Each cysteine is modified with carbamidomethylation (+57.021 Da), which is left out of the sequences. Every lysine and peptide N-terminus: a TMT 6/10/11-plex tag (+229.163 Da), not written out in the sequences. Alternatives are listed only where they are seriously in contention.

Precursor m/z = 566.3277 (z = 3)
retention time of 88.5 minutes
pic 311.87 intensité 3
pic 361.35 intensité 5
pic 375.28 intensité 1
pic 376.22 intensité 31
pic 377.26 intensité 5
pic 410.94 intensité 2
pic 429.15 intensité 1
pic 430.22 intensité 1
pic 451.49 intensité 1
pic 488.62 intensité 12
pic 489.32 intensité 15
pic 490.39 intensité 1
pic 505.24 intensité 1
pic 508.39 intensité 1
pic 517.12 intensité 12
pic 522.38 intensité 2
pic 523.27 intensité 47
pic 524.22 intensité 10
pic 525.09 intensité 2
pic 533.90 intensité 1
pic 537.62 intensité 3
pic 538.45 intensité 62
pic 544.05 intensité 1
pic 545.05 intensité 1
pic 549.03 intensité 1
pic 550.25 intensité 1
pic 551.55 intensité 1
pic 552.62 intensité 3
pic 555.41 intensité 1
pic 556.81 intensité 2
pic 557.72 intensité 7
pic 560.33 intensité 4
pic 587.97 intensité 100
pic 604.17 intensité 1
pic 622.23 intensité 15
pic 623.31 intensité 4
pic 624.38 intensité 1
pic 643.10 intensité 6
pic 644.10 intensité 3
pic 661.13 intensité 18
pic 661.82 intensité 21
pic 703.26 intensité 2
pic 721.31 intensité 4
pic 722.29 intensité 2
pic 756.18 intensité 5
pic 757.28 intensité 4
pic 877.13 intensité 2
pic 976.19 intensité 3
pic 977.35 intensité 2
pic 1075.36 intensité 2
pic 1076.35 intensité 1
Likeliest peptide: ATN[Deamidated]SSWVVVFK 0.95
PTMs: deamidation on N3
Formula: C74[13C]8H127N15[15N]2O21
Precursor error: +0.7 ppm
Bonds covered: 5 of 10
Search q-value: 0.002
Protein match: Clathrin coat assembly protein AP180 (Snap91, Q61548)
Position in protein: 67-77
Neutral mass: 1695.961 Da
Explained peaks: 311.87 (y3^2); 361.35 (y4^2); 376.22 (y1); 377.26 (y1 iso1); 488.62 (b7^2); 517.12 (b3); 523.27 (y2); 524.22 (y2 iso1); 538.45 (b8^2); 560.33 (prec-H2O^3); 587.97 (b9^2); 622.23 (y3); 623.31 (y3 iso1); 661.82 (b10^2); 721.31 (y4); 722.29 (y4 iso1); 976.19 (b7); 977.35 (b7 iso1)

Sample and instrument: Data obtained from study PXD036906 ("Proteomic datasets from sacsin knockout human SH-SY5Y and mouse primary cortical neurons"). Species: Mus musculus. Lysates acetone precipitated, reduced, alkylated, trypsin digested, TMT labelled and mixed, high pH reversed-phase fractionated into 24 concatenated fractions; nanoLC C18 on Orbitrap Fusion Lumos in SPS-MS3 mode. Enzyme used for proteolysis: trypsin. The spectra were recorded with CID fragmentation. Fragments were measured at unit resolution, so match them within 0.5 m/z.